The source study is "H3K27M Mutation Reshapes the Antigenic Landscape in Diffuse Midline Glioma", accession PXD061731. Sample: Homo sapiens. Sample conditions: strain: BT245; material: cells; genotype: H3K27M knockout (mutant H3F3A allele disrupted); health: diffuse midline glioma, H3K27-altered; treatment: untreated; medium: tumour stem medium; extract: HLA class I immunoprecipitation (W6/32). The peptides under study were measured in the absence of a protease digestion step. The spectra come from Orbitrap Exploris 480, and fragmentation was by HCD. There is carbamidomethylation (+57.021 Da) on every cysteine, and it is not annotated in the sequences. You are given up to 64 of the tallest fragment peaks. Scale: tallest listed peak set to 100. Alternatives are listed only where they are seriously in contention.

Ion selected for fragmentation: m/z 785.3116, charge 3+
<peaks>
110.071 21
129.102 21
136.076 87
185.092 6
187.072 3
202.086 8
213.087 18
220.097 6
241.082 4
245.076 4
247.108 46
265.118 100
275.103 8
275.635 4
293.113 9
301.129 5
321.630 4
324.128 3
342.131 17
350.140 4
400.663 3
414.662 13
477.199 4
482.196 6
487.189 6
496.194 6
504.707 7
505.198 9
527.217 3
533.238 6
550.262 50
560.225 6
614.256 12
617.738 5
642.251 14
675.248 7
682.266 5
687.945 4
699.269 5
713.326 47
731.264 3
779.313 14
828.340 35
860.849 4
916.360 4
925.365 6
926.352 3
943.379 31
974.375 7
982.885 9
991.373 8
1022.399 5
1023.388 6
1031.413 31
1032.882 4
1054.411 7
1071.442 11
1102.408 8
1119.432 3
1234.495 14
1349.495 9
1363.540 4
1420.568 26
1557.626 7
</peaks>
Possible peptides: {"EYPDEYHGEYQDDYPRDY": "99%"}
Mods: none
Elemental formula: C105H132N24O39
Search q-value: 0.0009
Source protein: Calponin-3 (CNN3, Q15417)
Location: 303-320
Taxon: Homo sapiens
Neutral mass: 2352.913 Da
Order not shown by the fragments: E1-Y2, P15-Y18
Ions assigned:
imm(H): 110.071
imm(Y): 136.076
internal PD-CO: 185.092
internal GE: 187.072
internal PD: 213.087
internal DE: 245.076
a2: 265.118
b2-H2O: 275.103
y4++: 275.635
b2: 293.113
internal YH: 301.129
internal HGE: 324.128
internal PDE: 342.131
a4: 477.199
b4-H2O: 487.189
b8++: 496.194
b4: 505.198
y8-H2O++: 527.217
y4-NH3: 533.238
y4: 550.262
b10++: 642.251
y10++: 682.266
y16+++: 687.945
internal PDEYHG: 699.269
y5: 713.326
y12++: 779.313
y6: 828.340
y13++: 860.849
b7-H2O: 916.360
y14++: 925.365
y7-NH3: 926.352
y7: 943.379
y15-NH3++: 974.375
y15++: 982.885
b8: 991.373
y16-H2O++: 1022.399
y16++: 1031.413
y8-NH3: 1054.411
y8: 1071.442
b9-H2O: 1102.408
y9: 1234.495
y10: 1363.540
y11: 1420.568
y12: 1557.626